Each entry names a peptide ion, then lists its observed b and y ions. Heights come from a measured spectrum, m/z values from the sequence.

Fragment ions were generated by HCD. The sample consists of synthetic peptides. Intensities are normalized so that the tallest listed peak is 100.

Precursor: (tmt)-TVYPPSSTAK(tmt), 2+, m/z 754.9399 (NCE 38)
(331.218 55) b1
(376.276 25) y1
(410.242 5) y6++
(430.286 77) b2
(447.313 13) y2
(458.769 27) y7++
(548.361 9) y3
(593.350 76) b3
(635.393 9) y4
(690.402 4) b4
(722.425 11) y5
(819.477 33) y6
(874.487 2) b6
(916.530 100) y7
(961.519 2) b7
(1062.567 2) b8
(1079.593 16) y8
(1133.604 2) b9
(1178.662 4) y9

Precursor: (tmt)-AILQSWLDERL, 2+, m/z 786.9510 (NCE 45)
(132.102 3) y1
(288.203 25) y2
(301.207 100) b1
(414.291 66) b2
(417.246 64) y3
(527.375 41) b3
(532.273 4) y4
(655.434 30) b4
(742.466 18) b5
(918.468 2) y7
(928.545 2) b6
(1046.526 4) y8
(1159.611 3) y9

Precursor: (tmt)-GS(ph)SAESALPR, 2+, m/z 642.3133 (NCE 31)
(175.119 50) y1
(272.172 100) y2
(287.192 39) b1
(385.256 19) y3
(456.293 15) y4
(543.325 89) y5
(612.259 18) b4
(672.367 18) y6
(741.302 28) b5
(743.405 19) y7
(828.334 5) b6
(830.437 70) y8
(1012.455 33) b8